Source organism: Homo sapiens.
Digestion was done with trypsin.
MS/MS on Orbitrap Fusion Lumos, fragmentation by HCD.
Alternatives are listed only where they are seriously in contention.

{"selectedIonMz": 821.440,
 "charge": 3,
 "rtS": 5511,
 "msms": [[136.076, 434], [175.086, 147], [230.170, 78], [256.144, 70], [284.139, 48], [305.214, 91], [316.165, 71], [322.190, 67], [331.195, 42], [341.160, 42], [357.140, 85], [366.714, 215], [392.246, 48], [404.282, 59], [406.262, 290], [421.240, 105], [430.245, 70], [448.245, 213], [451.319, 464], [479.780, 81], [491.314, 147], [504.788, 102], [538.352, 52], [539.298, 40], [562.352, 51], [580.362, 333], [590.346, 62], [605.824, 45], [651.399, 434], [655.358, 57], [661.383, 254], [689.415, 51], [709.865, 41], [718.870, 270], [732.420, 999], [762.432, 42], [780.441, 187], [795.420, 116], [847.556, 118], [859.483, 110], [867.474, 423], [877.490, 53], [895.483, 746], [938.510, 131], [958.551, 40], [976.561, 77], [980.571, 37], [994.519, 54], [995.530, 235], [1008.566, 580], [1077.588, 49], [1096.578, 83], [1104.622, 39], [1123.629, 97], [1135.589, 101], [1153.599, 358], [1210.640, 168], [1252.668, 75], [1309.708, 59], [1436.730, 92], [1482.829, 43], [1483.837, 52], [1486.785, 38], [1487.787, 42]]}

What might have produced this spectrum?
[TMTpro]-TPSAAYLW[Oxidation]VGTGASEAEK[TMTpro] - fairly confident

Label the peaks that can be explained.
imm(Y) 136.08 | cleaved tag 305.21 | internal LW[Oxidation] 316.17 | b1 406.26 | y1 451.32 | a3 562.35 | y2 580.36 | b3 590.35 | y3 651.40 | b4 661.38 | y11-H2O^2 718.87 | b5 732.42 | y4-H2O 762.43 | y4 780.44 | y5 867.47 | b6 895.48 | y6 938.51 | a7 980.57 | y7 995.53 | b7 1008.57 | y8 1096.58 | y9-H2O 1135.59 | y9 1153.60 | b8 1210.64 | y10 1252.67 | b9 1309.71 | y11-H2O 1436.73

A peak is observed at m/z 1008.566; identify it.
m/z 1008.566 corresponds to b7, i.e. the first 7 residues (TPSAAYL), charge 1+.